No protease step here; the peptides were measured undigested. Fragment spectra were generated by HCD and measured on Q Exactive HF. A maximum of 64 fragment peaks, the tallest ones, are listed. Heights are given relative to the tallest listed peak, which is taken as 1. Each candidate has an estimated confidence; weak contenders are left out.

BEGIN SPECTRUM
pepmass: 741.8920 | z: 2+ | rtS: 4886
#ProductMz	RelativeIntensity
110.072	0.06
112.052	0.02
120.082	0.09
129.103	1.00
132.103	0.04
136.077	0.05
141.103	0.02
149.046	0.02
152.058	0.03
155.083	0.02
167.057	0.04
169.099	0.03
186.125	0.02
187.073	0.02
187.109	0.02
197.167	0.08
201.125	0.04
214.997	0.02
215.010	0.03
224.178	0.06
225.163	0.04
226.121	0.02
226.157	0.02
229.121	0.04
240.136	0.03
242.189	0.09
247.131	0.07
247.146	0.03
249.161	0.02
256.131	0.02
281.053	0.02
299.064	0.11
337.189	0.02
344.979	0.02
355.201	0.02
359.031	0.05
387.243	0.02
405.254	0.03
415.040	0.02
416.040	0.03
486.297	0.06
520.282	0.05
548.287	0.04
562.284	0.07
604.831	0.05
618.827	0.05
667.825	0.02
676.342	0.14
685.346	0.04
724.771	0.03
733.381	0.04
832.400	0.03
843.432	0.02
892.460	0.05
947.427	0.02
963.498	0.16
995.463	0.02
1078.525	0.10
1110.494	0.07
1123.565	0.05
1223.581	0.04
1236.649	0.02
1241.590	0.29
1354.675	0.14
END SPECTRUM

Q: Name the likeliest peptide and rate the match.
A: KLYDAGRDGFIDL (0.99)

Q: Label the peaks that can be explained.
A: 120.08 immonium F | 132.10 y1 | 136.08 immonium Y | 187.07 internal DA | 224.18 b2-H2O | 225.16 b2-NH3 | 229.12 y2-H2O | 242.19 b2 | 247.13 y2 | 387.24 b3-H2O | 405.25 b3 | 520.28 b4 | 562.28 b10^2 | 618.83 b11^2 | 667.83 b12-NH3^2 | 676.34 b12^2 | 733.38 precursor-NH3^2 | 892.46 y8 | 963.50 y9 | 1078.53 y10 | 1123.57 b10 | 1223.58 y11-H2O | 1236.65 b11 | 1241.59 y11 | 1354.68 y12

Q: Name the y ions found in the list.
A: y1, y2, y8, y9, y10, y11 and y12.

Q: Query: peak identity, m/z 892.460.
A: The peak at m/z 892.460 comes from y8, that is, the last 8 residues (GRDGFIDL), charge 1+.